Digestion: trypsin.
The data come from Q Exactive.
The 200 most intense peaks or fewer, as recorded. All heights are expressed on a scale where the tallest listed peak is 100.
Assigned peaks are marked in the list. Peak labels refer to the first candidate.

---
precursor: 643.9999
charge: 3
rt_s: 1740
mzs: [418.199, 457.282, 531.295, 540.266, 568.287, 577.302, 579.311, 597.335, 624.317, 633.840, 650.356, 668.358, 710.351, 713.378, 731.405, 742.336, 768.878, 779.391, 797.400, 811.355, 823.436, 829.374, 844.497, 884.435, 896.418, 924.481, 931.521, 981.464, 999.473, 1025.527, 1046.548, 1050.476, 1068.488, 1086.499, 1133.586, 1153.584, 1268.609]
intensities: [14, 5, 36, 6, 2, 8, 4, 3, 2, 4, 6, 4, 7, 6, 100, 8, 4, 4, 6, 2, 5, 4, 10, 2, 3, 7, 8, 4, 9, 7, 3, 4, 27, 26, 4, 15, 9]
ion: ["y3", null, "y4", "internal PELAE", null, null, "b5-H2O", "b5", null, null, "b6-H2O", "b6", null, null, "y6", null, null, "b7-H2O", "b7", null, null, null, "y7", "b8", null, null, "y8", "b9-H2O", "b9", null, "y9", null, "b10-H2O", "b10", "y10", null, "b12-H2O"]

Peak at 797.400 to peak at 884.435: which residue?
A difference of 87.035 is observed; it matches serine (S), residue mass 87.032.

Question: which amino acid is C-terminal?
Arginine, i.e. R.

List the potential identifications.
EKPELAESDSISLLNER (99%)

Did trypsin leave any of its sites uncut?
Missed cleavages: none.